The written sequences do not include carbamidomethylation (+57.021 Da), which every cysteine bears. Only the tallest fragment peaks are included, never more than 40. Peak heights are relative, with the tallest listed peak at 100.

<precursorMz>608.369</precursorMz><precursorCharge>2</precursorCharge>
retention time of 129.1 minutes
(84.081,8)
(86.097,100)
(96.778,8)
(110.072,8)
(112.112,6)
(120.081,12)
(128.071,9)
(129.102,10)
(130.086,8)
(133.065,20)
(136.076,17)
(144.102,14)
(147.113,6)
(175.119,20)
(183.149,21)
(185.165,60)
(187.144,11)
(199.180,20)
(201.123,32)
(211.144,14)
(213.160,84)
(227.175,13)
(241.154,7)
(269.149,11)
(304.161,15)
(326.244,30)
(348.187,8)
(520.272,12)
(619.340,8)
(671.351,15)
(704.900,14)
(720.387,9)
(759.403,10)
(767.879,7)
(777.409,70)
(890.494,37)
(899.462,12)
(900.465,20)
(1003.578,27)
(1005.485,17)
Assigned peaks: {"147.11": "y1 +K", "348.19": "y3 +NS", "520.27": "y5 +TA", "619.34": "y6 +V", "720.39": "y7 +T", "777.41": "y8 +G", "890.49": "y9 +L", "1003.58": "y10 +I", "213.16": "b2 +LV", "326.24": "b3 +I", "129.10": "y1-H2O", "130.09": "y1-NH3", "759.40": "y8-H2O", "185.17": "a2", "199.18": "internal IL-CO", "201.12": "internal TV", "227.18": "internal IL", "84.08": "immonium K-NH3", "86.10": "immonium L/I"}
Proposed peptide: LVILGTVTANSK (confidence 0.99)
Elemental formula: C54H98N14O17
Theoretical neutral mass: 1214.7234 Da
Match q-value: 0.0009
Residues the ladder does not order: L1-V2, T8-A9, N10-S11

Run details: Recorded for this sample: organism: Synechococcus; treatment: cyanophage infection. The enzyme used for digestion was trypsin. Recorded with HCD fragmentation (instrument: Q Exactive).